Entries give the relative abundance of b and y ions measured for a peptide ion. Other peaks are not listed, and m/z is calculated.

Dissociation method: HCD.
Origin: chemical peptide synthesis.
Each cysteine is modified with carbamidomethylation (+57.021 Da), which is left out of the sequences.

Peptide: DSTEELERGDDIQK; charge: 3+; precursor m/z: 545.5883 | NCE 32
147.113 35 "y1"
203.066 26 "b2"
275.171 14 "y2"
388.255 17 "y3"
416.220 6 "y7++"
480.741 17 "y8++"
503.282 8 "y4"
537.283 41 "y9++"
601.804 76 "y10++"
666.326 100 "y11++"
675.331 8 "y6"
716.849 92 "y12++"
760.365 12 "y13++"
831.432 11 "y7"
1202.601 3 "y10"

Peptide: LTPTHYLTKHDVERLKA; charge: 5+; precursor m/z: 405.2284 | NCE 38
215.139 34 "b2"
218.150 16 "y2"
323.182 5 "y8+++"
331.234 5 "y3"
358.227 5 "y6++"
415.740 3 "y7++"
484.270 86 "y8++"
487.335 22 "y4"
537.298 8 "y13+++"
548.317 8 "y9++"
598.841 10 "y10++"
616.378 38 "y5"
655.383 10 "y11++"
715.446 62 "y6"
736.915 11 "y12++"
805.444 3 "y13++"
830.473 100 "y7"
967.532 41 "y8"
1095.627 7 "y9"
1196.675 7 "y10"

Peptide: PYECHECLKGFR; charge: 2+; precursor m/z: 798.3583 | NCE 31
175.119 23 "y1"
261.123 42 "b2"
322.187 7 "y2"
379.209 57 "y3"
390.166 38 "b3"
507.304 27 "y4"
523.764 22 "y8++"
550.197 19 "b4"
603.779 55 "y9++"
609.258 1 "b9++"
620.388 16 "y5"
637.768 2 "b10++"
668.300 74 "y10++"
687.255 20 "b5"
711.302 2 "b11++"
749.832 100 "y11++"
780.419 53 "y6"
816.298 22 "b6"
909.461 65 "y7"
976.329 9 "b7"
1046.520 59 "y8"
1089.413 12 "b8"
1206.551 52 "y9"
1217.508 12 "b9"
1274.529 3 "b10"
1335.593 37 "y10"
1421.598 5 "b11"
1498.657 10 "y11"

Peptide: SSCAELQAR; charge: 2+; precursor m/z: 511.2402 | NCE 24
175.071 17 "b2"
175.119 6 "y1"
246.156 14 "y2"
335.102 12 "b3"
344.193 1 "y6++"
374.215 23 "y3"
406.139 10 "b4"
424.208 100 "y7++"
467.724 14 "y8++"
487.299 40 "y4"
535.182 8 "b5"
616.341 56 "y5"
648.266 4 "b6"
687.378 73 "y6"
776.324 2 "b7"
847.409 34 "y7"
934.441 1 "y8"

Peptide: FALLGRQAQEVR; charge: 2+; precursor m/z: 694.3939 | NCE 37
175.119 64 "y1"
219.113 81 "b2"
274.187 100 "y2"
332.197 37 "b3"
403.230 6 "y3"
443.746 2 "y7++"
445.281 2 "b4"
472.257 3 "y8++"
493.283 1 "b9++"
528.799 5 "y9++"
531.289 6 "y4"
557.804 2 "b10++"
585.341 4 "y10++"
602.326 14 "y5"
620.860 4 "y11++"
658.404 9 "b6"
730.384 19 "y6"
786.462 3 "b7"
857.499 7 "b8"
886.485 1 "y7"
943.507 3 "y8"
985.558 11 "b9"
1056.591 1 "y9"
1114.600 52 "b10"
1213.669 6 "b11"

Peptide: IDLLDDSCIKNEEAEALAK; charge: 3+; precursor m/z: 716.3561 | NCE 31
147.113 20 "y1"
218.150 39 "y2"
229.118 100 "b2"
331.234 20 "y3"
342.202 56 "b3"
402.271 22 "y4"
455.286 3 "b4"
531.314 8 "y5"
551.791 7 "y10++"
570.313 1 "b5"
602.351 12 "y6"
608.333 2 "y11++"
688.348 8 "y12++"
731.393 10 "y7"
731.864 28 "y13++"
773.359 2 "b13++"
789.377 26 "y14++"
846.891 74 "y15++"
860.436 8 "y8"
903.433 52 "y16++"
908.917 1 "b16++"
932.403 4 "b8"
959.975 38 "y17++"
974.479 25 "y9"
1017.488 38 "y18++"
1045.487 2 "b9"
1102.574 21 "y10"
1215.658 6 "y11"
1287.625 2 "b11"
1375.689 2 "y12"
1462.721 2 "y13"
1577.748 1 "y14"
1692.775 2 "y15"
1816.827 1 "b16"

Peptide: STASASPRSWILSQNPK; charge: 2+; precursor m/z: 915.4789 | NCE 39
147.113 29 "y1"
189.087 14 "b2"
244.166 100 "y2"
260.124 3 "b3"
358.208 14 "y3"
573.299 7 "y5"
629.333 4 "b12++"
686.383 4 "y6"
758.379 9 "b8"
845.411 8 "b9"
1031.490 16 "b10"
1144.575 21 "b11"
1257.659 12 "b12"
1325.732 3 "y11"
1344.691 8 "b13"
1412.765 4 "y12"
1472.749 9 "b14"
1586.792 24 "b15"

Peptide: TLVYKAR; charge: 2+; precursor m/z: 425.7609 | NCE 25
175.119 12 "y1"
215.139 59 "b2"
246.156 8 "y2"
314.207 8 "b3"
318.695 50 "y5++"
374.251 13 "y3"
375.237 15 "y6++"
537.314 59 "y4"
636.383 100 "y5"
749.467 3 "y6"

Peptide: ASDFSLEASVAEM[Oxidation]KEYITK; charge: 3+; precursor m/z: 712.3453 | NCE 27
147.113 21 "y1"
159.076 20 "b2"
274.103 24 "b3"
614.318 6 "y10++"
657.834 8 "y11++"
693.353 25 "y12++"
757.874 51 "y13++"
814.416 55 "y14++"
857.932 100 "y15++"
931.466 35 "y16++"
988.980 49 "y17++"
1032.496 21 "y18++"
1128.561 19 "y9"

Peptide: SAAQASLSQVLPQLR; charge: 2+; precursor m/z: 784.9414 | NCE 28
159.076 4 "b2"
175.119 14 "y1"
230.114 11 "b3"
288.203 7 "y2"
358.172 10 "b4"
429.209 10 "b5"
513.314 100 "y4"
516.241 9 "b6"
626.398 35 "y5"
629.325 6 "b7"
716.357 7 "b8"
725.467 18 "y6"
940.557 48 "y8"
943.484 19 "b10"
1053.641 17 "y9"
1056.568 15 "b11"
1140.674 36 "y10"
1211.711 22 "y11"

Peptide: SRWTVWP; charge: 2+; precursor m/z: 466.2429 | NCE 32
116.071 100 "y1"
244.140 7 "b2"
302.150 8 "y2"
408.711 5 "b6++"
430.220 2 "b3"
502.266 5 "y4"
531.267 21 "b4"
630.336 65 "b5"
816.415 35 "b6"